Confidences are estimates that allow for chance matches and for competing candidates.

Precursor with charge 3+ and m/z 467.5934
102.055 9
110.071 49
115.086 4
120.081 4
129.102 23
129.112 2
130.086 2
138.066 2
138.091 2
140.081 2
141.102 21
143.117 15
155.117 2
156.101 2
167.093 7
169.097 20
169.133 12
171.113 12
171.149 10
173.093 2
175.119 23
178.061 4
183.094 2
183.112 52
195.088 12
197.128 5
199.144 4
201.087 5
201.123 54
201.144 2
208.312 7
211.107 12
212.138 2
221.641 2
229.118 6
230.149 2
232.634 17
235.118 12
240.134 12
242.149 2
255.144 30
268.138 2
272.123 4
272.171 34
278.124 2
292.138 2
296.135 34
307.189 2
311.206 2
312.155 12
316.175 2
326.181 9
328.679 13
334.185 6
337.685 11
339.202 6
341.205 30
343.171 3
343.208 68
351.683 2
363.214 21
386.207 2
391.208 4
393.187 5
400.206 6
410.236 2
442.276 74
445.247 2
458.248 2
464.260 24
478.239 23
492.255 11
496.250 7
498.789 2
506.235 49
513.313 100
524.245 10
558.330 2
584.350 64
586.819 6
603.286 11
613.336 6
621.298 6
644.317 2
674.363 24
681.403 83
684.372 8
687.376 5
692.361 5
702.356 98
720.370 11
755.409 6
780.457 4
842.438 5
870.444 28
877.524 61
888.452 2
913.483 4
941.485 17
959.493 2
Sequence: EVTGHPVPAAVAPR - near certain
Modified residues: none
Calculated monoisotopic mass: 1399.7572 Da
Share of listed intensity explained: 76%
Cleavages seen: 10 of 13
From protein: UDP-glucose 4-epimerase (RAM_12280, A0A9R0U7S7)
Precursor neutral mass: 1399.758 Da
Order not shown by the fragments: E1-V2, T3-H5
Interpreted peaks: a1 at 102.055 | immonium H at 110.071 | immonium R at 129.112 | PA-CO internal at 141.102 | AV-CO internal at 143.117 | GH-CO internal at 167.093 | PA internal at 169.097 | PV-CO internal at 169.133 | AV internal at 171.113 | y1 at 175.119 | GH internal at 195.088 | PV internal at 197.128 | a2 at 201.123 | b2-H2O at 211.107 | y4++ at 221.641 | b2 at 229.118 | HP internal at 235.118 | PAA internal at 240.134 | AAV internal at 242.149 | y2-NH3 at 255.144 | y2 at 272.171 | TGH-H2O internal at 278.124 | GHP internal at 292.138 | TGH internal at 296.135 | b3-H2O at 312.155 | y3-NH3 at 326.181 | HPV internal at 334.185 | VPAA internal at 339.202 | y7++ at 341.205 | y3 at 343.208 | b7-H2O++ at 351.683 | GHPV internal at 391.208 | TGHP internal at 393.187 | b8-H2O++ at 400.206 | PAAVA internal at 410.236 | y4 at 442.276 | a5 at 496.250 | b5-H2O at 506.235 | y5 at 513.313 | b5 at 524.245 | y6 at 584.350 | b6-H2O at 603.286 | b6 at 621.298 | y7 at 681.403 | b7-H2O at 702.356 | b7 at 720.370 | b9-H2O at 870.444 | y9 at 877.524 | b9 at 888.452 | b10-H2O at 941.485 | b10 at 959.493

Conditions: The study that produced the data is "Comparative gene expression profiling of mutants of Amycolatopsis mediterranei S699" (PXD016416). Source organism: Amycolatopsis mediterranei S699. Recorded for this sample: material: cells. Protease: trypsin. MS used: Q Exactive.